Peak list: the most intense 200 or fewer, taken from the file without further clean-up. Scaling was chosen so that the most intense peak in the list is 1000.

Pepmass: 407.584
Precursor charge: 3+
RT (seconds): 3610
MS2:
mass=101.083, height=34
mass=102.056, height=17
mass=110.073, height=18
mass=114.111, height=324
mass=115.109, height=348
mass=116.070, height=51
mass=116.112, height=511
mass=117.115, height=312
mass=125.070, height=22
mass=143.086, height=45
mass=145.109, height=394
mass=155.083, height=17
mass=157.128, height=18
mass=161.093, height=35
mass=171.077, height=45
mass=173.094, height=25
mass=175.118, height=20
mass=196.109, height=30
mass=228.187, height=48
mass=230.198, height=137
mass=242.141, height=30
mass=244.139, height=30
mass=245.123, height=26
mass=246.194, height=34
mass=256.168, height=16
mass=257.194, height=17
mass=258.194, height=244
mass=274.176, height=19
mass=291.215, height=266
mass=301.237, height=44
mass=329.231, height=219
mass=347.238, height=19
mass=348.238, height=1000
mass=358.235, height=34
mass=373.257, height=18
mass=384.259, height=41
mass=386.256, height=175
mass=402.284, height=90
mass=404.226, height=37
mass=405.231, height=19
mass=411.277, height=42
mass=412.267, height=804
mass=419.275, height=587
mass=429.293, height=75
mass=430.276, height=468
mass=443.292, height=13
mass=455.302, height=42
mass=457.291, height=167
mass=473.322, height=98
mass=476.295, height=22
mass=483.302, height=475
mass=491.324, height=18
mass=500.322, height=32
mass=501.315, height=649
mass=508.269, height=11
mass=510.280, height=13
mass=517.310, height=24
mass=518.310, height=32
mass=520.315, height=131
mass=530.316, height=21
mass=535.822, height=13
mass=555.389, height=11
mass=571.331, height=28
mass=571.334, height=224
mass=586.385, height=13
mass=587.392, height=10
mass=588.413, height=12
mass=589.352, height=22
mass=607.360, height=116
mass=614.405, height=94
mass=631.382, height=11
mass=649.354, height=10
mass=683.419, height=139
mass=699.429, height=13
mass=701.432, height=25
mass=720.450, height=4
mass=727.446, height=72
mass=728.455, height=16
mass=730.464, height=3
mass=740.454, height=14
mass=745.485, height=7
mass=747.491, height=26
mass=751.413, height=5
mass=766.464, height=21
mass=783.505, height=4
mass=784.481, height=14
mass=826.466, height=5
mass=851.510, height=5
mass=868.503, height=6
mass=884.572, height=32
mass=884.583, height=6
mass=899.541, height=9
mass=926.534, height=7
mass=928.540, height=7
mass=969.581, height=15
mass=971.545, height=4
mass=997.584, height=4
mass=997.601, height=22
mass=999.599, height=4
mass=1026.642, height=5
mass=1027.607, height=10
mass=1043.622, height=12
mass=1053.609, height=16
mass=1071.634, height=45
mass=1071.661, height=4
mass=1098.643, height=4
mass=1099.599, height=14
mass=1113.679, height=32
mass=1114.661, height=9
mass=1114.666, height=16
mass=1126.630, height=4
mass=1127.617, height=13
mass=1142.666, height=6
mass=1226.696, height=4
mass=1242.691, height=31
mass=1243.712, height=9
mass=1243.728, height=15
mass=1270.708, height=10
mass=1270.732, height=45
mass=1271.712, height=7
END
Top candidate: [iTRAQ4plex]-IATALSTAGK[iTRAQ4plex]
Match confidence: high
Modifications: an iTRAQ 4-plex tag on the N-terminus and an iTRAQ 4-plex tag on K10; Theoretical neutral mass: 1219.7380 Da; Share of listed intensity explained: 76%; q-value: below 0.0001; Protein's organism: Acidithiobacillus ferrooxidans; Stretches of unproven order: none
Annotated peaks:
reporter: 114.111
reporter: 115.109
reporter: 116.112
reporter: 117.115
whole tag: 145.109
int. AT-H2O: 155.083
int. AT: 173.094
a1: 230.198
b1: 258.194
y1: 291.215
a2: 301.237
b2: 329.231
y2: 348.238
a3: 402.284
b3-H2O: 412.267
y3: 419.275
b3: 430.276
a4: 473.322
b4-H2O: 483.302
b4: 501.315
y4: 520.315
y5-H2O: 589.352
y5: 607.360
b5: 614.405
b6-H2O: 683.419
b6: 701.432
y6: 720.450
b7-H2O: 784.481

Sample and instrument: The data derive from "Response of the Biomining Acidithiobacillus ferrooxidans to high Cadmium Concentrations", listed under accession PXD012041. The material is from Acidithiobacillus ferrooxidans ATCC 53993. Sample details: strain: ATCC 53993; material: cells; itraq mix: control (114), adapted to 100 mM CdSO4 (115), 60 min shock in 75 mM CdSO4 (116). The protein sample was treated with trypsin for digestion. Instrument: TripleTOF 5600.